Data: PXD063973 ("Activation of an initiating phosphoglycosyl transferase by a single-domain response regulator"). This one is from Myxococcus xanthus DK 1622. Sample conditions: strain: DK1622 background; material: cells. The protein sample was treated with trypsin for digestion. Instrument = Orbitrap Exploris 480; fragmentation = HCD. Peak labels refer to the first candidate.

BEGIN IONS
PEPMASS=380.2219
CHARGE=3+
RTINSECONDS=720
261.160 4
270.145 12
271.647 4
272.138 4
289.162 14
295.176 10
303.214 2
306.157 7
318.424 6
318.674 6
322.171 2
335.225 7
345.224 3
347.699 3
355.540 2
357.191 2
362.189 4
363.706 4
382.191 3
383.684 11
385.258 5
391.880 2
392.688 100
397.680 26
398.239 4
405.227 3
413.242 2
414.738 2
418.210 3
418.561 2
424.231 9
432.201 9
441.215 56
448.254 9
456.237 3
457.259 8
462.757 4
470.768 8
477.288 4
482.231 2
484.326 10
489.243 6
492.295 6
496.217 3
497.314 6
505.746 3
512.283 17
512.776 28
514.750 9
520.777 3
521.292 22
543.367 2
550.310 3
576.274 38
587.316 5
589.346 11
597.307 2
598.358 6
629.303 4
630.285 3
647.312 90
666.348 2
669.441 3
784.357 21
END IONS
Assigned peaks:
  492.295 y4
  589.346 y5 +P
  295.176 y5 2+
  363.706 y6 2+ +H
  413.242 y7 2+ +V
  477.288 y8 2+ +K
  550.310 b5
Interpretation: GQKVHPIGFR
Reliability: 90%
PTMs: none; Chemical formula: C52H83N17O12; Precursor mass error: +2.8 ppm; From protein: Small ribosomal subunit protein uS3 (rpsC, Q1D769); Position in protein: 2-11; Observed mass: 1137.644 Da; Order not shown by the fragments: G1-Q2, I7-R10